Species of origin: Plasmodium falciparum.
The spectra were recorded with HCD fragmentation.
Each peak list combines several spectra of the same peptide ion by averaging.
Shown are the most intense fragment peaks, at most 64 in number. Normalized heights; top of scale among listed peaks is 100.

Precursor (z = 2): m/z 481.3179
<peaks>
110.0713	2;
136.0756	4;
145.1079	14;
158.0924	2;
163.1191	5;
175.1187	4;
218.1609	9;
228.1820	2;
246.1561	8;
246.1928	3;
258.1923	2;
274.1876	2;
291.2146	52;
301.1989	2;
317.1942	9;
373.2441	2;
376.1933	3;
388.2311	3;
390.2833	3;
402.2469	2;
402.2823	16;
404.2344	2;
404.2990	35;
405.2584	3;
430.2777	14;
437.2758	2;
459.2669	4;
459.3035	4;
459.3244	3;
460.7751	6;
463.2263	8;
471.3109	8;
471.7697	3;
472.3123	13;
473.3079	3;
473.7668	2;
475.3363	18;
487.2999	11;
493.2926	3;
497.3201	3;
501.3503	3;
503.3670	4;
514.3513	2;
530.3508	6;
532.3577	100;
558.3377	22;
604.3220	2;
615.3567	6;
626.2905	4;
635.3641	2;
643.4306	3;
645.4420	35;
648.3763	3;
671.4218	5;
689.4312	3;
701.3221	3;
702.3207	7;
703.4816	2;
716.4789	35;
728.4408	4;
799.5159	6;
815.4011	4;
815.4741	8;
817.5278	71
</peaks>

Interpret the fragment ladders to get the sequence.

At charge 2+, a precursor m/z of 481.3179 gives a neutral mass of 960.621 Da.

The y-ion series, read from the C-terminus, with a start of 19.018 (water plus a proton):
y1 291.2146: +272.1968 = K(+144.10)
y2 404.2990: +113.0844 = L/I
y3 475.3363: +71.0373 = A
y4 532.3577: +57.0214 = G
y5 645.4420: +113.0843 = L/I
y6 716.4789: +71.0369 = A
MH+ - last y ion: 245.15 = T with the terminal +144.10

b ions, from the N-terminus, starting at a proton (1.007):
b1 246.1561: +245.1488 = T with the terminal +144.10
b2 317.1942: +71.0381 = A
b3 430.2777: +113.0835 = L/I
b4 487.2999: +57.0222 = G
b5 558.3377: +71.0378 = A
b6 671.4218: +113.0841 = L/I
Subtracting water and the last b ion from MH+: 272.20 = K(+144.10)

With a calculated mass of 960.621 Da, (itraq4)-TAIGALK(itraq4) is the matched peptide. Telling L from I takes more than these masses.

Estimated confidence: 0.99
Fragment annotation: intact tag 145.1079, a1 218.1609, b1 246.1561, y1-NH3 274.1876, y1 291.2146, b2 317.1942, a3 402.2823, y2 404.2990, b3 430.2777, a4 459.3035, prec-H2O++ 472.3123, y3 475.3363, b4 487.2999, y4-H2O 514.3513, y4 532.3577, b5 558.3377, a6 643.4306, y5 645.4420, b6 671.4218, y6 716.4789